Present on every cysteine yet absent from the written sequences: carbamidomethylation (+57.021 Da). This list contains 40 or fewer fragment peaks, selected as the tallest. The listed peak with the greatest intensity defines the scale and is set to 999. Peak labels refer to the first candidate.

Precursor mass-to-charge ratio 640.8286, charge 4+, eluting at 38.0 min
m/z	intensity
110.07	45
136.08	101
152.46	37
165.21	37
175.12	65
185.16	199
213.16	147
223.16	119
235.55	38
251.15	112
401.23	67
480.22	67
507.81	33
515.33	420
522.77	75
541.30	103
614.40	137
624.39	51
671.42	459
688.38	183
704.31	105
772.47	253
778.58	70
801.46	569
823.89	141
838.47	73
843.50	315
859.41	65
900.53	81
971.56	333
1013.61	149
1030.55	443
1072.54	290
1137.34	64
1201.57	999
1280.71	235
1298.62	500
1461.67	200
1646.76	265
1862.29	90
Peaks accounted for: y1+ +R 175.12 | y5+ 515.33 | y6+ +V 614.40 | y7+ +G 671.42 | y8+ +T 772.47 | y9+ +A 843.50 | y11+ +GA 971.56 | b6+ 704.31 | b9++ +PSA 480.22 | b10+ +I 1072.54 | b11+ +E 1201.57 | b12+ +P 1298.62 | b13+ +Y 1461.67 | b15+ +QG 1646.76 | b15++ 823.89 | b16++ +A 859.41 | y12-H2O++ 541.30 | H immonium 110.07 | Y immonium 136.08
Ranking:
1. VESHNHPSAIEPYQGAATGVGGIIR [99%]
Formula: C111H174N34O36; Mass error: +0.9 ppm; Bonds covered: 14 of 24; Protein: Phosphoribosylformylglycinamidine synthase subunit PurL (purL, P65900); Precursor neutral mass: 2559.285 Da

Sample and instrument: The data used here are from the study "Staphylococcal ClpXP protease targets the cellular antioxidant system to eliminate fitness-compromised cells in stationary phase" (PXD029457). The material is from Staphylococcus aureus. Digestion of the proteins employed trypsin. Acquisition was done on Orbitrap Fusion Lumos.